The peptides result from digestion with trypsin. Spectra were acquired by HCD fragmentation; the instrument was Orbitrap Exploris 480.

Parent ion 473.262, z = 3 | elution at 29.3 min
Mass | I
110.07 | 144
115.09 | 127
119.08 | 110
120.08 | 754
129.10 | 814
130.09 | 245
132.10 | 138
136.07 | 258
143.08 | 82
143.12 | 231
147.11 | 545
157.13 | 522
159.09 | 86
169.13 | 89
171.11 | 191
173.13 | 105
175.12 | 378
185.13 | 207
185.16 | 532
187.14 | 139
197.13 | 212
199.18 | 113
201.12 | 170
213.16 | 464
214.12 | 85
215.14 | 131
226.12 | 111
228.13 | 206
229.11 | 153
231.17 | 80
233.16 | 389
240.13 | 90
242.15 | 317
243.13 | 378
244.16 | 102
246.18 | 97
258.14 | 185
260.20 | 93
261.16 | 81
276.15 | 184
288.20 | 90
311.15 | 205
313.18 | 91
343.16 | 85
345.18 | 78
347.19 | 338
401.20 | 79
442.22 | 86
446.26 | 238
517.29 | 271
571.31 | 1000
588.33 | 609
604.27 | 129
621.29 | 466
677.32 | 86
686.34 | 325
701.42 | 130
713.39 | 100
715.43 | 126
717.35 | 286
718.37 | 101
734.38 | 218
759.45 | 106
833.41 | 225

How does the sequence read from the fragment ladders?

Precursor: m/z 473.262; charge: 3+; neutral mass: 1416.764 Da.

y ladder from the C-terminus, baseline water + proton = 19.018:
y1 147.11: +128.09 = K
y2 276.15: +129.04 = E
y3 347.19: +71.04 = A
y4 446.26: +99.07 = V
y5 517.29: +71.03 = A
y6 588.33: +71.04 = A
y7 701.42: +113.09 = L/I
Delta mass, final y ion to intact peptide (MH+): 716.35 = residues left unassigned

The b series is read from the N-terminus and starts from a proton (1.007):
b ion 604.27: +603.26 = residues left unassigned
b ion 717.35: +113.08 = L/I

Partial sequence: <603.26>LLAAVAEK. Mass does not tell L from I, so L stands for either.

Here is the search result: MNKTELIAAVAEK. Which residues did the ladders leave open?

603.26: MNKTE, 603.269 by calculation
Peptide mass: 1416.765 Da (calculated).

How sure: 99%
Annotated peaks:
- 147.11: y1
- 276.15: y2
- 347.19: y3
- 446.26: y4
- 517.29: y5
- 588.33: y6
- 701.42: y7
- 604.27: b5
- 717.35: b6
- 129.10: y1-H2O
- 130.09: y1-NH3
- 258.14: y2-H2O
- 229.11: b4-H2O++
- 242.15: internal AAV
- 313.18: internal AAVA